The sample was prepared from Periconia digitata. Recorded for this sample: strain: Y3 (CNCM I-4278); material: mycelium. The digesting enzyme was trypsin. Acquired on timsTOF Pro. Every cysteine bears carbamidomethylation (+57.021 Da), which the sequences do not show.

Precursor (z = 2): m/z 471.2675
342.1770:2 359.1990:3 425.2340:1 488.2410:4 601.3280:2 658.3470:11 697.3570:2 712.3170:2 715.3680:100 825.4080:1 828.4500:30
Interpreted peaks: {"y3 +PSR": 359.1990, "y4 +E": 488.2410, "y5 +L": 601.3280, "y6 +G": 658.3470, "y7 +G": 715.3680, "y8 +L": 828.4500, "y3-NH3": 342.1770, "y7-H2O": 697.3570}
Possible sequences:
* ILGGLEPSR [firm, 99%]
Mods: none | Theoretical neutral mass: 940.5342 Da | Mass error: -14.6 ppm | Bonds covered: 6 of 8 | Protein match: PPM-type phosphatase domain-containing protein (PDIGIT_LOCUS11490, A0A9W4XXS0) | Residues: 369-377 | Precursor neutral mass: 940.520 Da | Order not shown by the fragments: P7-R9